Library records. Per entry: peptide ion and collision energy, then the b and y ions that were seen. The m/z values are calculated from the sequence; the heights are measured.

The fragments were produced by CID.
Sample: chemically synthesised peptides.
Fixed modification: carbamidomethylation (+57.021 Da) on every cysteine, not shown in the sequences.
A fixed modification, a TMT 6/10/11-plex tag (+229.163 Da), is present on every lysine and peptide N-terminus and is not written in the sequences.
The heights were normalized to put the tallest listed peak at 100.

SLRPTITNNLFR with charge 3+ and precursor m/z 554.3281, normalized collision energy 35
[175.119,10%] (y1)
[293.697,20%] (b3^2+)
[317.202,5%] (b1)
[322.187,4%] (y2)
[392.748,4%] (b5^2+)
[430.286,9%] (b2)
[435.271,9%] (y3)
[449.290,5%] (b6^2+)
[489.772,1%] (y8^2+)
[499.813,5%] (b7^2+)
[538.298,7%] (y9^2+)
[549.314,5%] (y4)
[556.835,4%] (b8^2+)
[586.387,4%] (b3)
[613.856,100%] (b9^2+)
[616.349,2%] (y10^2+)
[663.357,13%] (y5)
[670.398,81%] (b10^2+)
[672.891,3%] (y11^2+)
[743.933,34%] (b11^2+)
[764.405,31%] (y6)
[877.489,10%] (y7)
[978.537,3%] (y8)
[1075.589,14%] (y9)
[1226.705,1%] (b9)

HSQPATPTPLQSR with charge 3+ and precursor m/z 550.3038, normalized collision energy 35
[227.634,2%] (b2^2+)
[252.150,10%] (y4^2+)
[262.151,1%] (y2)
[291.664,22%] (b3^2+)
[300.677,8%] (y5^2+)
[340.190,16%] (b4^2+)
[351.201,1%] (y6^2+)
[367.229,6%] (b1)
[375.708,71%] (b5^2+)
[399.727,77%] (y7^2+)
[426.232,98%] (b6^2+)
[450.251,28%] (y8^2+)
[454.261,3%] (b2)
[474.759,2%] (b7^2+)
[503.294,2%] (y4)
[525.282,93%] (b8^2+)
[534.296,72%] (y10^2+)
[582.320,89%] (b3)
[600.346,31%] (y5)
[694.380,1%] (b11^2+)
[701.394,9%] (y6)
[750.410,15%] (b5)
[798.447,100%] (y7)
[851.457,33%] (b6)
[899.495,26%] (y8)
[970.532,1%] (y9)
[1049.558,5%] (b8)
[1067.584,3%] (y10)

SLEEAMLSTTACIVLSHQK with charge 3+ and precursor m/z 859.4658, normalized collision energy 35
[321.200,5%] (y3^2+)
[364.716,7%] (y4^2+)
[376.276,39%] (y1)
[421.258,2%] (y5^2+)
[430.286,5%] (b2)
[470.793,10%] (y6^2+)
[504.334,46%] (y2)
[527.335,7%] (y7^2+)
[559.329,10%] (b3)
[607.350,5%] (y8^2+)
[641.393,51%] (y3)
[642.868,5%] (y9^2+)
[688.371,15%] (b4)
[693.392,10%] (y10^2+)
[728.425,83%] (y4)
[743.916,12%] (y11^2+)
[759.409,37%] (b5)
[787.432,20%] (y12^2+)
[841.509,100%] (y5)
[843.974,17%] (y13^2+)
[890.449,51%] (b6)
[909.494,7%] (y14^2+)
[940.578,44%] (y6)
[945.013,7%] (y15^2+)
[1003.533,44%] (b7)
[1009.534,12%] (y16^2+)
[1037.031,5%] (b17^2+)
[1053.662,17%] (y7)
[1074.056,7%] (y17^2+)
[1090.565,17%] (b8)
[1101.061,32%] (b18^2+)
[1130.598,2%] (y18^2+)
[1191.613,7%] (b9)
[1213.693,22%] (y8)
[1284.730,7%] (y9)
[1363.698,5%] (b11)
[1385.777,5%] (y10)
[1523.728,7%] (b12)
[1636.812,2%] (b13)
[1735.881,5%] (b14)